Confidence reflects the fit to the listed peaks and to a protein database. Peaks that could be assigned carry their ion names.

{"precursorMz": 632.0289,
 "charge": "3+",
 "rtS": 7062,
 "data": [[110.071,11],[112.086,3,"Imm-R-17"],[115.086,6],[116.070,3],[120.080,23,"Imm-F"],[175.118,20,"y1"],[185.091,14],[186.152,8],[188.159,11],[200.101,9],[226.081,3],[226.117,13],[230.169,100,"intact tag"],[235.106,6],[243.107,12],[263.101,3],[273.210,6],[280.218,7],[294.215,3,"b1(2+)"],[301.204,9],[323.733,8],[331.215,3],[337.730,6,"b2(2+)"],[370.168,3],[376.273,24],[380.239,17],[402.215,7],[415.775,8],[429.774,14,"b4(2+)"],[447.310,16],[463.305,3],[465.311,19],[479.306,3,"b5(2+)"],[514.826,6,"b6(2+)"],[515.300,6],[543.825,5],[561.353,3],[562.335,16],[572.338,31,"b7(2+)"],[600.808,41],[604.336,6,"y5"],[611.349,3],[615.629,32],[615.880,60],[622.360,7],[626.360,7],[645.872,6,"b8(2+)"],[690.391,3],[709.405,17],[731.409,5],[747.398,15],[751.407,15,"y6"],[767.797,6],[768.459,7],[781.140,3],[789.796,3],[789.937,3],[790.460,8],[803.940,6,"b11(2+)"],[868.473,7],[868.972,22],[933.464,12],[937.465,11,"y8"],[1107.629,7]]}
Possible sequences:
  (tmt)-K(tmt)SPSVADFSTQIR - 99%
Modifications: a TMT 6/10/11-plex tag on the N-terminus and a TMT 6/10/11-plex tag on K1; Calculated monoisotopic mass: 1893.0726 Da; Organism: Rattus norvegicus; Observed mass: 1893.065 Da

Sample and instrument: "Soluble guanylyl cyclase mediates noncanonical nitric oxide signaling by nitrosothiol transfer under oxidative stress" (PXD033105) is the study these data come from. Organisms in this study: Mus musculus and Rattus norvegicus. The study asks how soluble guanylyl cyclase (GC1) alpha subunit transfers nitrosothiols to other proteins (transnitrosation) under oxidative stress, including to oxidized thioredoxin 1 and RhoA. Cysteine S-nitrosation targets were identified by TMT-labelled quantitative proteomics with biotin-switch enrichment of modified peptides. Cleaved with trypsin. Measurements were performed with Q Exactive HF as the instrument.